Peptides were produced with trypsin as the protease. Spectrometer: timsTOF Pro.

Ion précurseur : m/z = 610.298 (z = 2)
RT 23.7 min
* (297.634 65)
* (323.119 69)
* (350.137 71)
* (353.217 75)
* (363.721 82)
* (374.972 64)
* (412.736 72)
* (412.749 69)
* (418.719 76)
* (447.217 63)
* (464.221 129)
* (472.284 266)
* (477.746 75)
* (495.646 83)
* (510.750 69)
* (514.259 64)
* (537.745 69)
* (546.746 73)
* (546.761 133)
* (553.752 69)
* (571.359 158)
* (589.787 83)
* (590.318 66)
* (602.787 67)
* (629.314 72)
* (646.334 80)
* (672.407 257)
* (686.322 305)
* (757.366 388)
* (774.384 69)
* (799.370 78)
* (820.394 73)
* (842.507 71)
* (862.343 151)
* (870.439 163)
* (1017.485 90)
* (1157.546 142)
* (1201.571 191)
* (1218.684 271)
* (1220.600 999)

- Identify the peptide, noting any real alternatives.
  TTM(ox)IAGGAYYR
Certainty: 0.90

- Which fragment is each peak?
  y7: 757.366
y6: 686.322
y8: 870.439
y9: 1017.485
y5: 629.314
b3: 350.137